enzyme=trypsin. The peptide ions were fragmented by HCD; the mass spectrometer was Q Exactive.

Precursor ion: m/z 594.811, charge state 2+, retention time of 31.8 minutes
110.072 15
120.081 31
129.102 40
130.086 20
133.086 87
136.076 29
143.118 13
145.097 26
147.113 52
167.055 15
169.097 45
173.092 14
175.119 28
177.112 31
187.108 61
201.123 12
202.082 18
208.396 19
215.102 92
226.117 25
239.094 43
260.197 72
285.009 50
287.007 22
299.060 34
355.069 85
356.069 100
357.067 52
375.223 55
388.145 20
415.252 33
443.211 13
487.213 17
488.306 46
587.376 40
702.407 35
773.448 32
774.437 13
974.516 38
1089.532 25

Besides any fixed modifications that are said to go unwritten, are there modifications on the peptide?
None to report.

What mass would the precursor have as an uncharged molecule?
Applying (m/z − 1.00728) × 2 yields 1187.607 Da.

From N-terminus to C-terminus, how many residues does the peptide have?
Residue count: 11.

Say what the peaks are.
147.113 → y1 +K
260.197 → y2 +L
375.223 → y3 +D
488.306 → y4 +I
587.376 → y5 +V
702.407 → y6 +D
773.448 → y7 +A
974.516 → y9 +SN
1089.532 → y10 +D
215.102 → b2 +VD
487.213 → b5 +SNA
129.102 → y1-H2O
130.086 → y1-NH3
187.108 → a2
388.145 → internal-DSNA
443.211 → internal-DVID

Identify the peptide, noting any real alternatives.
VDSNADVIDLK, almost certain

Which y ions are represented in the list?
y1, y2, y3, y4, y5, y6, y7, y9 and y10.